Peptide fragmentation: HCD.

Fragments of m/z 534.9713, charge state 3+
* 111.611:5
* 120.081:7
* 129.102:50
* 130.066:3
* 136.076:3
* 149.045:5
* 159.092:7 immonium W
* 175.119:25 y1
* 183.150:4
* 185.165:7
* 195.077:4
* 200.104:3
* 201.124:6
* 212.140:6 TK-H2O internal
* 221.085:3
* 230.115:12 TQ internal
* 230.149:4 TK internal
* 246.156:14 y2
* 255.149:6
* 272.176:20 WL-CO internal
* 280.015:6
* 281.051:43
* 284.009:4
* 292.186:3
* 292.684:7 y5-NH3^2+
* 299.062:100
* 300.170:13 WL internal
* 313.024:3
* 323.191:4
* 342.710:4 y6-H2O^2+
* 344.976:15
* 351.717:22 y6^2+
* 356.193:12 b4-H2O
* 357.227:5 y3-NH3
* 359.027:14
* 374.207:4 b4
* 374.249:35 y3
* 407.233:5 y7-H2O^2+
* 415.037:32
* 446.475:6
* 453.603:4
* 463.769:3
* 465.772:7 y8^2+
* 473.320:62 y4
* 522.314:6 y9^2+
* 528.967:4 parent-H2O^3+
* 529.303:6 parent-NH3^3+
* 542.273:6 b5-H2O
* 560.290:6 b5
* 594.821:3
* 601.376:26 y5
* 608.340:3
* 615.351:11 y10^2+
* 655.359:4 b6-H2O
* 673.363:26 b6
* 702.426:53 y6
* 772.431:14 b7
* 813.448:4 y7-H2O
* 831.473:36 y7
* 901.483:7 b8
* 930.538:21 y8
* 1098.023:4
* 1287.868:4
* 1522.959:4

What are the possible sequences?
SGTKWLVETQVKAR
Posterior probability: 99%
Could also be: none

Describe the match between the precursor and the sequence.
With a calculated m/z of 534.9703, the error comes to +2.0 ppm.

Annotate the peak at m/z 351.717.
At m/z 351.717 the ion is y6^2+, which denotes the last 6 residues (TQVKAR), charge 2+.

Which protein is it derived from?
Protein PIMREG (PIMREG, Q9BSJ6), residues 106 to 119.